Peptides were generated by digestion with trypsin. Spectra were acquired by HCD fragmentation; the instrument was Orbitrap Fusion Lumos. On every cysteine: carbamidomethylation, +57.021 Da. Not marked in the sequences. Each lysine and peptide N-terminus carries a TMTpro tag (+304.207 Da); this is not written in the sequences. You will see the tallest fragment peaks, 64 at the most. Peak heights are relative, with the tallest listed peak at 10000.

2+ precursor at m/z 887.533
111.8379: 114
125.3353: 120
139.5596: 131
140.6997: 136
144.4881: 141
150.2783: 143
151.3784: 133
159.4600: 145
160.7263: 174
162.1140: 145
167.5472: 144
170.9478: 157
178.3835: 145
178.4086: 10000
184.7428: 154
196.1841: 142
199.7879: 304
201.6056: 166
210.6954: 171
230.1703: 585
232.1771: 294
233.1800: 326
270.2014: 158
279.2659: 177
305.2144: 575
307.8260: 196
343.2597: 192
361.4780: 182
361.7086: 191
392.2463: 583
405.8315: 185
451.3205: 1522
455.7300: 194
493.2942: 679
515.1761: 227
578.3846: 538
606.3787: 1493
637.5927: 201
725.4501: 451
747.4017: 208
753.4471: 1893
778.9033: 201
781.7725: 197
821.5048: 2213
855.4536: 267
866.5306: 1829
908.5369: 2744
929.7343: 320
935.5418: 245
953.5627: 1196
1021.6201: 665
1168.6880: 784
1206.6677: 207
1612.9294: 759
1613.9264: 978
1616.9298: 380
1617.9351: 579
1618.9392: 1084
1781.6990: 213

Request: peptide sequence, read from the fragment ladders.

Converting the precursor at m/z 887.533 (2+) to neutral mass gives 1773.051 Da.

y series, C-terminal residue first, counted from water plus a proton (19.018):
y1 451.3205: +432.3027 = K(+304.21)
y? 821.5048: +370.1843 = an unresolved gap
y? 908.5369: +87.0321 = S
y? 1021.6201: +113.0832 = L/I
y? 1168.6880: +147.0679 = F
From the end of the y ladder to the whole peptide (MH+): 605.37 = an unresolved gap

b ladder, read from the N-terminal end, beginning with a proton (1.007):
b1 392.2463: +391.2390 = S with the terminal +304.21
b2 493.2942: +101.0479 = T
b3 606.3787: +113.0845 = L/I
b4 753.4471: +147.0684 = F
b5 866.5306: +113.0835 = L/I
b6 953.5627: +87.0321 = S

Putting the steps together: STLFLS[370.1843 Da]K. This is not a full sequence. Read L as L or I.

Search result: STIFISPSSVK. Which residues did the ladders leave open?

- PSSV: calculated 370.185, observed 370.1843
The peptide's calculated mass is 1773.053 Da.

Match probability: 0.99
Peaks accounted for: 305.2144: tag ion | 392.2463: b1 | 451.3205: y1 | 493.2942: b2 | 578.3846: a3 | 606.3787: b3 | 725.4501: a4 | 753.4471: b4 | 821.5048: y5 | 866.5306: b5 | 908.5369: y6 | 953.5627: b6 | 1021.6201: y7 | 1168.6880: y8 | 1206.6677: b9-H2O